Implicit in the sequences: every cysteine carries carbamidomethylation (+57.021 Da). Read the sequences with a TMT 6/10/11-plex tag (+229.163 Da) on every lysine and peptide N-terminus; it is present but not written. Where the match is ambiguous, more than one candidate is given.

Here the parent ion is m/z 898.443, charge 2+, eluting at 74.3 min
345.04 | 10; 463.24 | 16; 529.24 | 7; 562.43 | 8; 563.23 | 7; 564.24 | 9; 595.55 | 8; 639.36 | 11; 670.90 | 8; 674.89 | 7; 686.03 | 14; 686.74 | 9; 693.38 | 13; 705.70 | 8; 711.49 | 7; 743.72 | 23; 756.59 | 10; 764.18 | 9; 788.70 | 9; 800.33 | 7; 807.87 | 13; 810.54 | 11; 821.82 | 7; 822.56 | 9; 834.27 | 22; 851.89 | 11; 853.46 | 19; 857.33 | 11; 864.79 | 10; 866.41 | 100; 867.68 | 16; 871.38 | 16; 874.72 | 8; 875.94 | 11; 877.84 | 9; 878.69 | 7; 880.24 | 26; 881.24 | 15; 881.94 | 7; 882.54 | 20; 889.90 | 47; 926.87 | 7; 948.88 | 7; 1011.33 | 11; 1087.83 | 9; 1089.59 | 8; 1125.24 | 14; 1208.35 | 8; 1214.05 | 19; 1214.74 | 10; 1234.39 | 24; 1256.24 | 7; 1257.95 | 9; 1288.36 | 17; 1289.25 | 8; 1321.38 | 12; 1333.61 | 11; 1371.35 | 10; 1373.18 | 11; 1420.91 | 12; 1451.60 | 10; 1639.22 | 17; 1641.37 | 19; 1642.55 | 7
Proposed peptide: DYYNCSAMVSK (99%)
PTMs: only the fixed ones; Elemental formula: C72[13C]8H124N16[15N]2O24S2; Calculated monoisotopic mass: 1794.8686 Da; Bond coverage: 8 of 10; Observed mass: 1794.871 Da; Order not shown by the fragments: C5-S6, S10-K11
Fragment annotation: b1 345.04, y2 463.24, y3 562.43, y4 693.38, y5 764.18, y6-NH3 834.27, y7 1011.33, y8 1125.24, b8 1234.39, y9 1288.36, y9 M+1 1289.25, b9 1333.61, y10 1451.60

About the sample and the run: Organisms in this study: Homo sapiens and Mus musculus. Urea lysis, reduction/alkylation, methanol-chloroform precipitation, LysC/trypsin digestion, TMT10-plex labelling, basic-pH reversed-phase fractionation (12 fractions), nanoLC C18 with SPS-MS3 on an Orbitrap Fusion. Experimental condition: material: hippocampus; tmt channels: Ubqln2 knockout and wild type littermates mixed; method: TMT10-plex SPS-MS3, Orbitrap Fusion; fraction: 7. Cleavage enzyme: trypsin. The experiment used CID for fragmentation. Fragment tolerance: 0.5 m/z.